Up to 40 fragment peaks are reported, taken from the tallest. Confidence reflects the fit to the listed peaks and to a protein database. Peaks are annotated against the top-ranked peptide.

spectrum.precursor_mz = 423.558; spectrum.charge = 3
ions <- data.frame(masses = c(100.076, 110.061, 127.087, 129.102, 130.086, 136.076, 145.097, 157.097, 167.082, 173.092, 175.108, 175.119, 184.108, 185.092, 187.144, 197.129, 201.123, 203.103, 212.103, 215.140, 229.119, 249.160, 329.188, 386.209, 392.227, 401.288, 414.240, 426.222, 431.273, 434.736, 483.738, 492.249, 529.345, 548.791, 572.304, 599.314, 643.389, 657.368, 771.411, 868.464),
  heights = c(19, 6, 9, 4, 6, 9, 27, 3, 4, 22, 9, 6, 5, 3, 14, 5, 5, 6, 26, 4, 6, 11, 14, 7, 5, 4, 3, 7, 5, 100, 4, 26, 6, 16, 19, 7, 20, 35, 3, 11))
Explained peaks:
- y1-H2O, 129.102
- y1-NH3, 130.086
- a2, 145.097
- b2, 173.092
- internal PN-CO, 184.108
- internal TI-CO, 187.144
- internal TI-H2O, 197.129
- internal ID-CO, 201.123
- internal PN, 212.103
- internal TI, 215.140
- internal ID, 229.119
- y5++, 329.188
- y6++, 386.209
- y7-NH3++, 426.222
- y3, 431.273
- y7++, 434.736
- y8-NH3++, 483.738
- y8++, 492.249
- y9++, 548.791
- y10++, 599.314
- y5, 657.368
- y6, 771.411
- y7, 868.464
Match: ATIDPNPEQRK
Reliability: 99%
Modified residues: none | Bonds covered: 7 of 10 | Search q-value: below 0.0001 | Source protein: GH01576p (msk, Q86NK4) | Protein positions: 12-22 | Species: Drosophila melanogaster | Observed mass: 1267.652 Da | Order not fixed by the main ion series: P7-E8, Q9-K11

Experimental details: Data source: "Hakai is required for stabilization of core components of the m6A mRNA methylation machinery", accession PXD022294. The analysed material came from Drosophila melanogaster. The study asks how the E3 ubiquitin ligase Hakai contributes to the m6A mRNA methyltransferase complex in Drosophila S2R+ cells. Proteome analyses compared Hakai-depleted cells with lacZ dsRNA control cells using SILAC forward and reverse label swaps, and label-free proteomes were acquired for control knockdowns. Recorded for this sample: strain: S2R+; material: cells; genotype: control knockdown (lacZ dsRNA). Proteins were digested with trypsin. Peptides were fragmented with HCD and the spectra were recorded on Q Exactive Plus.